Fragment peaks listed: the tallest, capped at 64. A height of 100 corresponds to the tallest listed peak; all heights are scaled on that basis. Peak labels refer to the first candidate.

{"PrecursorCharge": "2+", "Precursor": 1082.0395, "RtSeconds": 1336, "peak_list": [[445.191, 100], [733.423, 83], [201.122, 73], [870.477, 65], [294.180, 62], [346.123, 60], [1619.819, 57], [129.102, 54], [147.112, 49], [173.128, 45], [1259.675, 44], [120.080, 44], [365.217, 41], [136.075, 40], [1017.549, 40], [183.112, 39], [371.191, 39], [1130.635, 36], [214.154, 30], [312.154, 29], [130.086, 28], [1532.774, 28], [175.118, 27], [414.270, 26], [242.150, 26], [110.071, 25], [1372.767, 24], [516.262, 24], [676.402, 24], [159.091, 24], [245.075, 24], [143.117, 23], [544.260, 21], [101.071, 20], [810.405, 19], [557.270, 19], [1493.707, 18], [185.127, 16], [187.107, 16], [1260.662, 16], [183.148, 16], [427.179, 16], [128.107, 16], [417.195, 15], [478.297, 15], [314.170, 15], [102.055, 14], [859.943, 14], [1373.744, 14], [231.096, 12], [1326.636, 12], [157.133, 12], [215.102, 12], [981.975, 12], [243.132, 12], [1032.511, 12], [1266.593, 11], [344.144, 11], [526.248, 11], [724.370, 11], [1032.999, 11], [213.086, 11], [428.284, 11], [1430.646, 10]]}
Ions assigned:
immonium E 102.055
immonium H 110.071
immonium F 120.080
y1-18 129.102
y1-17 130.086
y1 147.112
int. LA-28 157.133
a2 173.128
b2-18 183.112
int. LA 185.127
int. VS 187.107
b2 201.122
int. TE-18 213.086
int. DV 215.102
int. TE 231.096
int. LE 243.132
int. ED 245.075
y2 294.180
b3-18 312.154
int. EDV 344.144
int. TED 346.123
y3 365.217
a4 417.195
b4-18 427.179
b4 445.191
y4 478.297
a5 516.262
b5-18 526.248
b5 544.260
y6 676.402
y7 733.423
y14(2+) 810.405
y15(2+) 859.943
y8 870.477
y17(2+) 981.975
y9 1017.549
y18(2+) 1032.511
y10 1130.635
y11 1259.675
y12 1372.767
b12 1430.646
y13 1532.774
y14 1619.819
Best candidate: VTEDVSC[+57.0215]LELFHGPTLAFK [very strong, 99%]
Modifications: carbamidomethylation on C7
Chemical formula: C98H151N23O30S
Bonds covered: 16 of 18
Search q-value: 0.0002

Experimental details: The digesting enzyme was trypsin. Mass spectrometer Q Exactive HF, fragmentation HCD.